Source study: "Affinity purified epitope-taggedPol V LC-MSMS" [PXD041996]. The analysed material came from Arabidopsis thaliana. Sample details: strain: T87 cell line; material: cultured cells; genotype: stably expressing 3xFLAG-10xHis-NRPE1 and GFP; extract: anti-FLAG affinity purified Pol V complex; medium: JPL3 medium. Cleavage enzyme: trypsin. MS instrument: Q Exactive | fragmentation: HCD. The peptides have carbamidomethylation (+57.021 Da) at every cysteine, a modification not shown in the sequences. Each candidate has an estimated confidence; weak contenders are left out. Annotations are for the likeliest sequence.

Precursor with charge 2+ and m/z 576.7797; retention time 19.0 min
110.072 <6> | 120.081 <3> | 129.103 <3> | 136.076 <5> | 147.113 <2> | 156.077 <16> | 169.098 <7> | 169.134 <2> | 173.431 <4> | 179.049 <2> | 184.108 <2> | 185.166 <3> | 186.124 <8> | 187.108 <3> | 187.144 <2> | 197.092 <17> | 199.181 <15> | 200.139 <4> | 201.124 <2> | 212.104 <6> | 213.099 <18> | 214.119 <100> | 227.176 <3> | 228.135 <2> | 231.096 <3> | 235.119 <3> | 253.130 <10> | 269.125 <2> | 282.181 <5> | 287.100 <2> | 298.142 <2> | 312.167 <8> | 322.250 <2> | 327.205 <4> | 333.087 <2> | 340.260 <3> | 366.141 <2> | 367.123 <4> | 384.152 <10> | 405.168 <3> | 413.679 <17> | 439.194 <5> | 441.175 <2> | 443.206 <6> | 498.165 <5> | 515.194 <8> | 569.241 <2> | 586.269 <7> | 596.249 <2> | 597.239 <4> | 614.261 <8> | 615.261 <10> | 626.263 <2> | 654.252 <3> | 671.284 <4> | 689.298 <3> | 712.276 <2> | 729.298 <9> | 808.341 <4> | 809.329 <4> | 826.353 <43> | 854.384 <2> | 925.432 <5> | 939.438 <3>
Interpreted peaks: b2 = 214.119 | y8 = 826.353 | y2 = 213.099 | y8^2+ = 413.679 | b2-NH3 = 197.092 | y1 = 156.077 | int. PNGD = 384.152 | y6 = 615.261 | y7 = 729.298 | int. PNGDM = 515.194 | a2 = 186.124 | y3 = 312.167 | int. PNGDMV = 614.261 | y4 = 443.206 | int. PN = 212.104 | imm(H) = 110.072 | y8-H2O = 808.341 | int. NI-CO = 200.139 | y8-NH3 = 809.329 | b3 = 327.205 | y6-H2O = 597.239 | y8-NH3^2+ = 405.168 | y9 = 939.438 | y7-NH3 = 712.276 | int. PNG = 269.125 | int. PN-CO = 184.108 | int. NGD = 287.100 | int. NI = 228.135
Likeliest peptide: VNIPNGDMVGH
Est. probability: 70%
Runners-up: VNLPNGDMVGH (confidence 30%)
I/L variants: identical fragment masses.
Precursor neutral mass: 1151.545 Da